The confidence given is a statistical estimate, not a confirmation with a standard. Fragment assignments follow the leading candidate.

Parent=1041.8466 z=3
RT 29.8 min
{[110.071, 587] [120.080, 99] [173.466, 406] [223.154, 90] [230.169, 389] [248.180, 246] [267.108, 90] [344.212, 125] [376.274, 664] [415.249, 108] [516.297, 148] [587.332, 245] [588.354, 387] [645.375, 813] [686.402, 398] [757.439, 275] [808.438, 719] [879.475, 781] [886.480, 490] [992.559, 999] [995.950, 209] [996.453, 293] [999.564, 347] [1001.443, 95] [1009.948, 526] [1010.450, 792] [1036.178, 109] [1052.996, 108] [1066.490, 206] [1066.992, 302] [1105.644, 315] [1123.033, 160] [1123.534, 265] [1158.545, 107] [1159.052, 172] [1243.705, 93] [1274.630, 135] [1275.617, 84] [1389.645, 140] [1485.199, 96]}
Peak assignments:
- y1 +K(+229.16), 376.27
- y3 +PD, 588.35
- y4 +G, 645.38
- y5 +Y, 808.44
- y6 +A, 879.48
- y7 +L, 992.56
- y8 +I, 1105.64
- b1 +(+229.16)-N, 344.21
- b2 +A, 415.25
- b3 +T, 516.30
- b4 +A, 587.33
- b5 +V, 686.40
- b6 +A, 757.44
- b7 +E, 886.48
- b8 +L, 999.56
- b10 +C(+57.02)D, 1274.63
- b11 +D, 1389.65
- b16^2, 1009.95
- b17^2 +I, 1066.49
- b18^2 +L, 1123.03
- b19^2 +A, 1158.55
- b16-NH3^2, 1001.44
- p-NH3^3, 1036.18
- internal EH, 267.11
- imm. H, 110.07
- imm. F, 120.08
- intact tag, 230.17
- b16^2 isotope, 1010.45
- b17^2 isotope, 1066.99
- b18^2 isotope, 1123.53
- b19^2 isotope, 1159.05
Best match: (+229.16)-NATAVAELC(+57.02)DDSFEEHILAYGPDK(+229.16) (99%)
Modified residues: a TMT 6/10/11-plex tag on the N-terminus, carbamidomethylation on C9 and a TMT 6/10/11-plex tag on K24; Elemental formula: C131[13C]8H213N31[15N]2O46S; Theoretical neutral mass: 3122.5272 Da; Precursor mass error: -3.0 ppm; Intensity explained: 87%; Cleavages seen: 17 of 23; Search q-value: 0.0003; From protein: tRNA ligase (CTHT_0034810, G0S6G2); Protein's organism: Chaetomium thermophilum; Order not fixed by the main ion series: C9-D10, S12-H16, P22-D23

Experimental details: The sample originates from Thermochaetoides thermophila. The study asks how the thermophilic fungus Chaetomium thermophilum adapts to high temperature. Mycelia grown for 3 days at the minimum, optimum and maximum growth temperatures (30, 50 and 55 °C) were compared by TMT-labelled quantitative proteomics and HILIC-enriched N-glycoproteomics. Sample details: strain: CGMCC 3.17990; material: mycelium; medium: CCM medium; time: 3 days growth; temperature: 30, 50 and 55 °C mixed in one TMT set; fraction: 7. Peptides were generated by digestion with trypsin. Measured on Q Exactive Plus (HCD).